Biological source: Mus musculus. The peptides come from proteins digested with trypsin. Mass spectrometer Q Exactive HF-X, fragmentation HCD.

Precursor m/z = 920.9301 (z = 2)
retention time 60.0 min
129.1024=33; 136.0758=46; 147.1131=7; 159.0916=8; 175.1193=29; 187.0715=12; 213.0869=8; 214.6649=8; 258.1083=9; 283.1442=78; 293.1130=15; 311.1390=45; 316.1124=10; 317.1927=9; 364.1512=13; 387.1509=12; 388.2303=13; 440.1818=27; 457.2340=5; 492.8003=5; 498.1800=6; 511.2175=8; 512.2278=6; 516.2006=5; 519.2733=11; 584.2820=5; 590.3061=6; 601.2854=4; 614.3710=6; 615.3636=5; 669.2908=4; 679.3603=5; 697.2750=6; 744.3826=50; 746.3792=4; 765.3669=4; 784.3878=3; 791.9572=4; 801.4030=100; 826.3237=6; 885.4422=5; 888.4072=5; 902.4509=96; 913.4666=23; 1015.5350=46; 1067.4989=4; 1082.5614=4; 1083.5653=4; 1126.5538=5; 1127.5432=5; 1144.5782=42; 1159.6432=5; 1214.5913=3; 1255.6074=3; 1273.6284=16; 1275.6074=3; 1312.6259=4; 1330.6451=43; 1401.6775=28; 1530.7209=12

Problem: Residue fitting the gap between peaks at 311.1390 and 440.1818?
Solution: The gap comes to 129.0428. The residue that fits is glutamate (E), residue mass 129.0426.

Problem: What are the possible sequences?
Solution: FYEAGEELTGPGAMAAAR
P(correct): 0.99

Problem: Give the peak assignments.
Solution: y1 175.1193, y3 317.1927, y4 388.2303, y5 519.2733, y6 590.3061, y8 744.3826, y9 801.4030, y10 902.4509, y11 1015.5350, y12 1144.5782, y13 1273.6284, y14 1330.6451, y15 1401.6775, y16 1530.7209, b2 311.1390, b3 440.1818, b4 511.2175, b7 826.3237, y12-NH3 1127.5432, y13-H2O 1255.6074, y14-H2O 1312.6259, a2 283.1442, GE internal 187.0715, EAG internal 258.1083, YE internal 293.1130, GEE internal 316.1124, YEA internal 364.1512, EAGE internal 387.1509, Y immonium 136.0758

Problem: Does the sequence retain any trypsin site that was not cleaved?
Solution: None present.